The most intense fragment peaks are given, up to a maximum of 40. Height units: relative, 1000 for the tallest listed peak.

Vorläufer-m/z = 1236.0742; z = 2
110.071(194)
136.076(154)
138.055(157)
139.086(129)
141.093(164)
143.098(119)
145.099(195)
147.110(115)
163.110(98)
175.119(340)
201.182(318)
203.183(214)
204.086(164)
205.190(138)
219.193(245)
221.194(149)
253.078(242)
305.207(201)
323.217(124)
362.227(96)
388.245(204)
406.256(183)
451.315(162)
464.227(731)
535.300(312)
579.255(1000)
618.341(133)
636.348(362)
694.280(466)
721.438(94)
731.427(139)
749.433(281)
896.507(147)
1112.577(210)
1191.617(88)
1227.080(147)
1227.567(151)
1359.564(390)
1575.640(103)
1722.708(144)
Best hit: [iTRAQ8plex]-TETIFTDGC[Carbamidomethyl]YTALN[Deamidated]DSAMR
Certainty: secure
Modifications: an iTRAQ 8-plex tag on the N-terminus, carbamidomethylation on C9 and deamidation on N14
Elemental formula: C97[13C]7H163N26[15N]O38S2
Mass error: +1.6 ppm
Share of listed intensity explained: 59%
Bonds covered: 10 of 18
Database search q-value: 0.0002
Precursor neutral mass: 2470.134 Da
Order taken from the database: T6-D7, G8-L13, S16-M18
Annotated peaks: 136.076 immonium Y; 175.119 y1; 406.256 b1; 464.227 y4; 535.300 b2; 579.255 y5; 618.341 b3-H2O; 636.348 b3; 694.280 y6; 721.438 a4; 731.427 b4-H2O; 749.433 b4; 896.507 b5; 1112.577 b7; 1227.567 p-NH3(2+); 1359.564 y12; 1575.640 y14; 1722.708 y15

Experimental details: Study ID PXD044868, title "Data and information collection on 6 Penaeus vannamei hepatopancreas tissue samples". The biological source of the sample is Penaeus vannamei. Conditions of this sample: material: hepatopancreas; treatment: white spot syndrome virus infection; time: 12 h post infection. Cleavage enzyme: trypsin. The spectra were recorded on Q Exactive HF.